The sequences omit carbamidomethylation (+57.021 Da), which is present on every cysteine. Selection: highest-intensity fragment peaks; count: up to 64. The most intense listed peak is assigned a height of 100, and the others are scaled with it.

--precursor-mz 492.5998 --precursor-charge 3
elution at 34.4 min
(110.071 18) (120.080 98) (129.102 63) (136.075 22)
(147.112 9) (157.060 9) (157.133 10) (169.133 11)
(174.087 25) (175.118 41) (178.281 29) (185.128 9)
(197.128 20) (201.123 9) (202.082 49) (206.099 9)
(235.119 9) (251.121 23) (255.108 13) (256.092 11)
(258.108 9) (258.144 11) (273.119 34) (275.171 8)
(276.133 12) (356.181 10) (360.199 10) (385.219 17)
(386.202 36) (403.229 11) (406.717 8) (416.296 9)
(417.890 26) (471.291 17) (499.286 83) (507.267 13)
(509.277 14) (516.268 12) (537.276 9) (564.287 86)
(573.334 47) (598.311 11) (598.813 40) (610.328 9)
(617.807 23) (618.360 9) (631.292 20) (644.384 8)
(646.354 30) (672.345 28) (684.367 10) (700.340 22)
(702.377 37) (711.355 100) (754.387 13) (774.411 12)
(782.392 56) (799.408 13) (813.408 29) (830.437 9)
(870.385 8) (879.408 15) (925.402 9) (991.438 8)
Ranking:
* KADAIFQEGIQQK 99%
Molecular formula: C65H106N18O21; Calculated monoisotopic mass: 1474.7780 Da; Precursor error: -0.3 ppm; Intensity explained: 37%; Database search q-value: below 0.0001; Protein match: Mitotic checkpoint serine/threonine-protein kinase BUB1 beta (BUB1B, O60566); Protein's organism: Homo sapiens; Measured neutral mass: 1474.778 Da
Identified fragments:
147.112,y1
275.171,y2
403.229,y3
573.334,y5
702.377,y6
830.437,y7
386.202,b4
499.286,b5
646.354,b6
774.411,b7
129.102,y1-H2O
258.144,y2-NH3
385.219,y3-H2O
684.367,y6-H2O
813.408,y7-NH3
406.717,y7-H2O²⁺
471.291,a5
618.360,a6
258.108,int. ADA
120.080,imm. F

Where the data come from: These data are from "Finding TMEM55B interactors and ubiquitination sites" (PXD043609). Sample organism: Homo sapiens. Enzyme used for proteolysis: trypsin. The mass spectrometer used was Orbitrap Fusion Lumos, with HCD as the fragmentation method.